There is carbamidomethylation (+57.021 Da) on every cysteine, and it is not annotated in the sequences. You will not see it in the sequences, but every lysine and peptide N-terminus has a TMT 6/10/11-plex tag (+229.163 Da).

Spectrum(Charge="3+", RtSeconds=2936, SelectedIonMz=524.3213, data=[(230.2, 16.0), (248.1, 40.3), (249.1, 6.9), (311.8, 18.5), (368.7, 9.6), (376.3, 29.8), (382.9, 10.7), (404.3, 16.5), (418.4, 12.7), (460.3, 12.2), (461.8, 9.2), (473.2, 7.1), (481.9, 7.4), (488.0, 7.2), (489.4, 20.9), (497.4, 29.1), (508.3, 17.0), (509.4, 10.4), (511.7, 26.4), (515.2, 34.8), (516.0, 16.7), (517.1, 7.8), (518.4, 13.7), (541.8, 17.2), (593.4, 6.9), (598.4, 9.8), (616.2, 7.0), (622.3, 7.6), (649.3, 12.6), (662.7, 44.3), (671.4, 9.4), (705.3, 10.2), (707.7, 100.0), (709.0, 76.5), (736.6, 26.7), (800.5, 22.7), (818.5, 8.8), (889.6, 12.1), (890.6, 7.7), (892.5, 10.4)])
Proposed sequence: VRGPPVSCIK (confident, 99%)
PTMs: only the fixed ones
Calculated mass: 1569.9431 Da
Protein: Lactotransferrin (LTF, P02788)
Taxon: Homo sapiens
Precursor neutral mass: 1569.942 Da
Residues the ladder does not order: V1-G3, P4-S7
Peak labels: 368.7 = b5^2 or y4^2; 376.3 = y1; 418.4 = y5^2 or b6^2; 461.8 = b7^2; 489.4 = y2; 515.2 = y7^2; 518.4 = precursor-H2O^3; 541.8 = b8^2; 598.4 = b9^2; 649.3 = y3; 736.6 = b5 or y4; 818.5 = y5-NH3 or b6-NH3

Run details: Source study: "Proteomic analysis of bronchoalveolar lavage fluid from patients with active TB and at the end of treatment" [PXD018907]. Sample organism: Homo sapiens. Conditions of this sample: material: bronchoalveolar lavage fluid supernatant; mixed groups: active TB pretreatment and end of treatment in one TMT set; extract: albumin and IgG depleted, C18 StageTip fractionated peptides; fraction: fraction 8. Protease for the digest: trypsin. Peptides were fragmented with CID and the spectra were recorded on Orbitrap Fusion Lumos. Fragment masses are of low resolution, good to about 0.5 m/z.